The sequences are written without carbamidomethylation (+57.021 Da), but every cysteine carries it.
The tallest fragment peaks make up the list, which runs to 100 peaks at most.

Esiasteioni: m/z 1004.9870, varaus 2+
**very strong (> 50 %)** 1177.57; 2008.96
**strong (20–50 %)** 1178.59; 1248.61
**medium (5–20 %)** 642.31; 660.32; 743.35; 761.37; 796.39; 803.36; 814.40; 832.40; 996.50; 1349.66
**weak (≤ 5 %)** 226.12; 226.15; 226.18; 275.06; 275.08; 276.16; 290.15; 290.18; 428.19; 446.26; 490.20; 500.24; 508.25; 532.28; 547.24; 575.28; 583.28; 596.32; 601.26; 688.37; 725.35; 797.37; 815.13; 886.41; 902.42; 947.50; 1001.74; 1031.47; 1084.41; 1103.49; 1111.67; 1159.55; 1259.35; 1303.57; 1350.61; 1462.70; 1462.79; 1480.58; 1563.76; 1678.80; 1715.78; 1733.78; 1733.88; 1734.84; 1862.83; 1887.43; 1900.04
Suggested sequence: AATSDTLTAPYNDLEAVEK
Posterior probability: 99%
Chemical formula: C86H137N21O34
Monoisotopic mass: 2007.9637 Da
Explained intensity: 71%
Cleavages seen: 9 of 18
Neutral mass: 2007.959 Da
What each peak is: 276.16 = y2 +EK | 446.26 = y4 +AV | 1177.57 = y10 | 1248.61 = y11 +A | 1349.66 = y12 +T | 1563.76 = y14 +TL | 1678.80 = y15 +D | 547.24 = b6 | 660.32 = b7 +L | 761.37 = b8 +T | 832.40 = b9 +A | 1862.83 = b18 | 1159.55 = y10-H2O | 428.19 = b5-H2O | 642.31 = b7-H2O | 743.35 = b8-H2O | 814.40 = b9-H2O | 1303.57 = b13-H2O | 1715.78 = b17-H2O | 2008.96 = precursor

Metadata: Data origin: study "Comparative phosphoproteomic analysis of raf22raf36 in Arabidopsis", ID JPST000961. Sample origin: Arabidopsis thaliana. Proteolysis was carried out with trypsin. Note that the instrument was TripleTOF 5600.